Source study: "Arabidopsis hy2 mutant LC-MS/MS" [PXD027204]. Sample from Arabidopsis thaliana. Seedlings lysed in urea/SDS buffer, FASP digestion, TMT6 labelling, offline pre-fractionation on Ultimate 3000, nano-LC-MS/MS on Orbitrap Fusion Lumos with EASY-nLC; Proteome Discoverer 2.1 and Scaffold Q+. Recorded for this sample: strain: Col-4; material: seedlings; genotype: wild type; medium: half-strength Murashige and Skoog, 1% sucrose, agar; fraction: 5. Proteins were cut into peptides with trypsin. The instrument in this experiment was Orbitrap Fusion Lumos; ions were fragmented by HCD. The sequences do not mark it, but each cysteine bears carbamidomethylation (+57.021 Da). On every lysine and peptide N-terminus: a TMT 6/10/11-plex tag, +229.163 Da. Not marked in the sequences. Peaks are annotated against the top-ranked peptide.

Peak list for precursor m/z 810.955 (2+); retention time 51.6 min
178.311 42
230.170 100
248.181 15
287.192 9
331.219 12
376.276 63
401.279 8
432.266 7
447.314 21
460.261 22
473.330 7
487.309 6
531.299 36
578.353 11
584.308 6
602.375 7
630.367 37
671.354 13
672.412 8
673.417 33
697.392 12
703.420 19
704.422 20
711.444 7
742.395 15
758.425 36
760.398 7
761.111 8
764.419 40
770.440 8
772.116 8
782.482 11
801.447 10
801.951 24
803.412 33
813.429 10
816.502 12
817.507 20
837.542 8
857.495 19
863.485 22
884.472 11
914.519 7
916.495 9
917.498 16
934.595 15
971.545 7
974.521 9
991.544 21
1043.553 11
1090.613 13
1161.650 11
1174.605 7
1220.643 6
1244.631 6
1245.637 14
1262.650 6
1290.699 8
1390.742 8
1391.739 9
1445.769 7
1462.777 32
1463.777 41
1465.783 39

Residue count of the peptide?
Its length is 11 residues.

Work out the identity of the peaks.
376.276 y1, 447.314 y2, 578.353 y3, 764.419 y5, 863.485 y6, 991.544 y7, 1090.613 y8, 1161.650 y9, 1290.699 y10, 331.219 b1, 460.261 b2, 531.299 b3, 630.367 b4, 758.425 b5, 857.495 b6, 914.519 b7, 1043.553 b8, 1174.605 b9, 1245.637 b10, 974.521 y7-NH3, 432.266 a2, 602.375 a4, 801.951 parent-H2O²⁺, 230.170 intact tag

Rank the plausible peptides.
1) TEAVQVGEMAK	0.99
Probably co-isolated: DSPAAAAAPDGATATKPKPPPIGPK, charge 4, m/z 811.48; its peaks: 473.330 y2, 671.354 b5, 742.395 b6, 813.429 b7, 837.542 y6, 884.472 b8, 934.595 y7